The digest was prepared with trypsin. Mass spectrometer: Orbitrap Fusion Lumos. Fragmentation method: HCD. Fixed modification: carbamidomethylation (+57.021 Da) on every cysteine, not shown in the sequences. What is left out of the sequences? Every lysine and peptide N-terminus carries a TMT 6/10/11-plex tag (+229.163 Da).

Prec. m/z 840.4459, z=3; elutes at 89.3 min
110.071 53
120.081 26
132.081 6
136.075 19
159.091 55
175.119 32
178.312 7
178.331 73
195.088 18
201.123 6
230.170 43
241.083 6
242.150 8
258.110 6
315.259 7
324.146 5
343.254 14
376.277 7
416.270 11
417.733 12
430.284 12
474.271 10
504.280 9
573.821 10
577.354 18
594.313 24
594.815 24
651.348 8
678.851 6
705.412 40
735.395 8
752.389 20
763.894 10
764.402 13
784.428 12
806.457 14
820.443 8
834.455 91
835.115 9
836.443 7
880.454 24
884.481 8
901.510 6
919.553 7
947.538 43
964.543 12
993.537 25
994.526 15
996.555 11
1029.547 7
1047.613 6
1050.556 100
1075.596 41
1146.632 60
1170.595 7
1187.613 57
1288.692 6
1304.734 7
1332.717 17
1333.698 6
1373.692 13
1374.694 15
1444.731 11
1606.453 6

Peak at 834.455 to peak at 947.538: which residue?
A difference of 113.083 is observed; it matches leucine or isoleucine (L/I), residue mass 113.084.

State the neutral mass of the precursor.
Neutral mass: 2518.316 Da; formula: (m/z − 1.00728) × 3.

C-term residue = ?
Arginine (R)

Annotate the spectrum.
175.119 → y1
504.280 → y4
651.348 → y5
752.389 → y6
880.454 → y7
993.537 → y8
1050.556 → y9
1187.613 → y10
594.313 → y10²⁺
1373.692 → y11
1444.731 → y12
343.254 → b1
430.284 → b2
577.354 → b3
705.412 → b4
834.455 → b5
947.538 → b6
1075.596 → b7
1146.632 → b8
1332.717 → b9
735.395 → b10²⁺
763.894 → b11²⁺
820.443 → b12²⁺
884.481 → b13²⁺
1170.595 → y10-NH3
315.259 → a1
806.457 → a5
195.088 → internal-HG
201.123 → internal-SL
242.150 → internal-LQ
258.110 → internal-QE
324.146 → internal-WH
110.071 → imm. H
120.081 → imm. F
159.091 → imm. W
230.170 → intact tag
594.815 → y10²⁺ iso1
764.402 → b11²⁺ iso1
1374.694 → y11 iso1

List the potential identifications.
LSFQELQAWHGLQTFSLER, probability 99%

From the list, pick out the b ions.
b1, b2, b3, b4, b5, b6, b7, b8, b9, b10, b11, b12 and b13.

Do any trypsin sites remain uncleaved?
Count: 0.

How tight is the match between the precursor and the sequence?
Using the theoretical m/z of 840.4463, one obtains an error of -0.5 ppm.